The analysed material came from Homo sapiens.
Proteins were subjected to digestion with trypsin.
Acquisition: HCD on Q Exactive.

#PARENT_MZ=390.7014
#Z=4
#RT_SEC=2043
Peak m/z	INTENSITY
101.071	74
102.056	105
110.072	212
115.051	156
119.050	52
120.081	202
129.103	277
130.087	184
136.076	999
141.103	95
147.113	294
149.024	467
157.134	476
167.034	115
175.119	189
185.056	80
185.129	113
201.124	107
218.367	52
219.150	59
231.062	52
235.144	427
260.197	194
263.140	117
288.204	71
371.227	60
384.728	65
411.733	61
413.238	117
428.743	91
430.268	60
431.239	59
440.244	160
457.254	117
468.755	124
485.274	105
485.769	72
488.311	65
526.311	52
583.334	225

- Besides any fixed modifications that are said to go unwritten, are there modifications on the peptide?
  Modified: yes (a diglycine remnant of ubiquitin on K7).

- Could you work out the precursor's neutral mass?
  From (m/z − 1.00728) × 4 we get 1558.776 Da.

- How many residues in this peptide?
  Length: 12 residues.

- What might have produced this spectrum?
  YVDDIEK[+114.0429]GHTLR (secure)

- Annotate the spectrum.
  136.076: imm(Y); 235.144: a2; 583.334: y5; 110.072: imm(H); 175.119: y1; 468.755: y7-H2O++; 413.238: y6++; 263.140: b2; 102.056: imm(E); 485.274: internal-IEK[+114.0429]; 288.204: y2; 526.311: y4